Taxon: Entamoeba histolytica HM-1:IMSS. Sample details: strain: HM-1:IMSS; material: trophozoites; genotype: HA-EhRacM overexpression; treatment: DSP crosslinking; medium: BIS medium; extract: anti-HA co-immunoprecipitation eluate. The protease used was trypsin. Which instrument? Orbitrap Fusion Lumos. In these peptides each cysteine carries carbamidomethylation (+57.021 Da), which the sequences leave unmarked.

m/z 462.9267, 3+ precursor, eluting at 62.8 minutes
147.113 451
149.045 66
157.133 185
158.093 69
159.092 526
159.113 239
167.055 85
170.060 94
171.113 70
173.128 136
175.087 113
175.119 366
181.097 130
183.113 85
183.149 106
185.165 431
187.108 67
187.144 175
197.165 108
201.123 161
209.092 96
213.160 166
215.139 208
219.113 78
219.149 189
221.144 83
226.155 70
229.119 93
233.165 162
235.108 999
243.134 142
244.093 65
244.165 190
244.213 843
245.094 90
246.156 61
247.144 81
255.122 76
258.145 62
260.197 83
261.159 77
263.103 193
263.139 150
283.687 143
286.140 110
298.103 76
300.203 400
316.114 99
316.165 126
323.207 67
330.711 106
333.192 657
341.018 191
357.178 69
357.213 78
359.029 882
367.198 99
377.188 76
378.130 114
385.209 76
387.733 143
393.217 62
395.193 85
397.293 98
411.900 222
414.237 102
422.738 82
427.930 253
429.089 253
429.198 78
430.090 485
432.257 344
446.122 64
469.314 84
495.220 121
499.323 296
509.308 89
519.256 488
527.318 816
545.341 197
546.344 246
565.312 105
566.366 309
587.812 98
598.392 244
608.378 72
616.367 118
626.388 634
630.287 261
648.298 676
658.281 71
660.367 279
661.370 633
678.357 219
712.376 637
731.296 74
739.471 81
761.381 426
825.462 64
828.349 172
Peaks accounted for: 147.113 (y1), 159.092 (imm(W)), 286.140 (int LDG), 298.103 (int EGE-H2O), 316.114 (int EGE), 316.165 (y2-NH3), 333.192 (y2), 357.213 (b3), 385.209 (int DGIV), 414.237 (b4), 429.198 (int LEGE), 499.323 (a5), 509.308 (b5-H2O), 519.256 (y4), 527.318 (b5), 598.392 (a6), 608.378 (b6-H2O), 626.388 (b6), 630.287 (y5-H2O), 648.298 (y5), 739.471 (b7), 761.381 (y6)
First choice: KLDGIVLEGEWK
Estimated probability: 99%
Formula: C64H103N15O19; Calculated mass: 1385.7555 Da; Mass error: +2.0 ppm; Intensity explained: 31%; Bond coverage: 8 of 11; Protein: Calpain large subunit domain III containing protein (EHI_146330, C4M9C0); Taxon: Entamoeba histolytica; Order not shown by the fragments: K1-D3, G9-E10